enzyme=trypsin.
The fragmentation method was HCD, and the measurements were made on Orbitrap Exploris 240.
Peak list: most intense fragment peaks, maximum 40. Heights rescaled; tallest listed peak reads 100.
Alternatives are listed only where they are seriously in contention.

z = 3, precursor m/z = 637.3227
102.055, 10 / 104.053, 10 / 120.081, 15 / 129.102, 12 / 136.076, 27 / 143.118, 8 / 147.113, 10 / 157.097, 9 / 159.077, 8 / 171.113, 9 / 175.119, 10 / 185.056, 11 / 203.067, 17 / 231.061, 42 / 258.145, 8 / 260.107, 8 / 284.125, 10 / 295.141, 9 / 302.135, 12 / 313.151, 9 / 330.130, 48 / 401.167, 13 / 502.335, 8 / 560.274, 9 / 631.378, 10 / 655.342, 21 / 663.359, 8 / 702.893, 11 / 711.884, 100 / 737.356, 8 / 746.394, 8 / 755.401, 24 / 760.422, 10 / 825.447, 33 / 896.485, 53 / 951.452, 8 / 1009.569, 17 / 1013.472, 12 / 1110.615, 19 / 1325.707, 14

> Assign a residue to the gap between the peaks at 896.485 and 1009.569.
The spacing of 113.084 matches leucine or isoleucine (L/I), whose residue mass is 113.084.

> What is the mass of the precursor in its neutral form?
Mass (neutral) 1908.946 Da, computed as (m/z − 1.00728) × 3.

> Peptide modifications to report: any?
No, none to report.

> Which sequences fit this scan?
- DDVASPGGTTIAGIHELEK - 99%

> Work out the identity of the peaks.
102.055 → imm. E
129.102 → y1-H2O
143.118 → internal VA-CO
147.113 → y1
159.077 → internal AS
171.113 → internal VA
203.067 → a2
231.061 → b2
258.145 → y2-H2O
302.135 → a3
313.151 → internal ASPG
330.130 → b3
401.167 → b4
655.342 → y5
663.359 → y13++
711.884 → y14++
746.394 → y15-H2O++
755.401 → y15++
825.447 → y7
896.485 → y8
1009.569 → y9
1110.615 → y10
1325.707 → y13

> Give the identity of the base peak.
For m/z 711.884, the assignment is y14++: the last 14 residues (PGGTTIAGIHELEK), charge 2+.

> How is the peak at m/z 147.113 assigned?
Ion y1 is the peak at m/z 147.113: the last residue (K), charge 1+.

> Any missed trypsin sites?
There are none.